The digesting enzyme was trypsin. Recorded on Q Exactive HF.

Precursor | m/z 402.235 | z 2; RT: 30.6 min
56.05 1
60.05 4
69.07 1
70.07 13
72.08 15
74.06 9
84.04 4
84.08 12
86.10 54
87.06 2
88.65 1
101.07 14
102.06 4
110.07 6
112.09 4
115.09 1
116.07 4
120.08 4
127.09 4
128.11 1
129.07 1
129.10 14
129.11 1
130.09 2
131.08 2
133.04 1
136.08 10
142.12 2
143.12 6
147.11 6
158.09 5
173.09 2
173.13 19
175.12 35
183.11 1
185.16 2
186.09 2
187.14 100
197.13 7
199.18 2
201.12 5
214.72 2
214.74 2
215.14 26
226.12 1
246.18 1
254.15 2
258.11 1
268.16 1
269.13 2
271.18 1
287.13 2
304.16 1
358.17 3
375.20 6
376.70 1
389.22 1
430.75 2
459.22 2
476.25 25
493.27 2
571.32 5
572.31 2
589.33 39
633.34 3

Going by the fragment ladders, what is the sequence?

From precursor m/z 402.235 and charge 2+, the neutral mass comes to 802.455 Da.

y-ion ladder, read starting at the C-terminus, from H2O plus a proton (19.018):
y1 175.12: +156.10 = R
y2 304.16: +129.04 = E
y3 375.20: +71.04 = A
y4 476.25: +101.05 = T
y5 589.33: +113.08 = L/I
From: last y ion; to: whole peptide (MH+); difference: 214.13 = possibly L/I + T

Putting the steps together: {214.13}LTAER. This is not a full sequence. L = Leu or Ile.

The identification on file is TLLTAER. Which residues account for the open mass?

214.13 Da is TL, whose residues add up to 214.132.
Peptide mass: 802.455 Da (calculated).

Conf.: near certain
Identified fragments:
| m/z | ion |
|---|---|
| 74.06 | a1 |
| 84.04 | Imm-E-H2O |
| 86.10 | Imm-L/I |
| 102.06 | Imm-E |
| 112.09 | Imm-R-NH3 |
| 129.11 | Imm-R |
| 158.09 | y1-NH3 |
| 173.09 | internal-TA |
| 175.12 | y1 |
| 187.14 | a2 |
| 197.13 | b2-H2O |
| 215.14 | b2 |
| 287.13 | y2-NH3 |
| 304.16 | y2 |
| 358.17 | y3-NH3 |
| 375.20 | y3 |
| 459.22 | y4-NH3 |
| 476.25 | y4 |
| 571.32 | y5-H2O |
| 572.31 | y5-NH3 |
| 589.33 | y5 |